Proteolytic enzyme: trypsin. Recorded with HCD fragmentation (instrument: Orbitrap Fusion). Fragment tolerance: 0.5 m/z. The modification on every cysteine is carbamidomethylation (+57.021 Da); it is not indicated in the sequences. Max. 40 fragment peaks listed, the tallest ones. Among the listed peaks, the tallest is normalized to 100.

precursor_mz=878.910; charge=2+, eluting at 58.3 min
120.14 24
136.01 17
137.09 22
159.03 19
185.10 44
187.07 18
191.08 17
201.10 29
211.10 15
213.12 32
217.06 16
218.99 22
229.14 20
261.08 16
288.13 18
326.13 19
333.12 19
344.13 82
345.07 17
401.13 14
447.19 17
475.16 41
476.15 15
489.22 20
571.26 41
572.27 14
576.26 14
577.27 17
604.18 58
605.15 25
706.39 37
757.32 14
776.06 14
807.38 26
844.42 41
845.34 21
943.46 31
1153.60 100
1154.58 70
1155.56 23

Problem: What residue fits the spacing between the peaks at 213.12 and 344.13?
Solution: Between the peaks lies a gap of 131.01, matching methionine (M), for which the residue mass is 131.04.

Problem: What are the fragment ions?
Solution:
- y3, 401.13
- y5, 571.26
- y7, 757.32
- y8, 844.42
- y9, 943.46
- y11, 1153.60
- y11^2, 577.27
- b2, 213.12
- b3, 344.13
- b4, 475.16
- b5, 604.18
- b3-H2O, 326.13
- a4, 447.19
- a5, 576.26
- y1 or a2, 185.10
- b4 iso1, 476.15
- y5 iso1, 572.27
- b5 iso1, 605.15
- y8 iso1, 845.34
- y11 iso1, 1154.58

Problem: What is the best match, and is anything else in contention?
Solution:
#1 DPMMEPIVSADGLSER(+10.01), probability 99%

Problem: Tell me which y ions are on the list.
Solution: y3, y5, y7, y8, y9 and y11.

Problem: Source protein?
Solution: General negative regulator of transcription subunit 2 (CDC36, P06100), residues 150 to 165.

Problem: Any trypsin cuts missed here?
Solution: Missed cleavages: none.

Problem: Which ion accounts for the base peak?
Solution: The peak at m/z 1153.60 is assigned to y11, which represents the last 11 residues (PIVSADGLSER), charge 1+.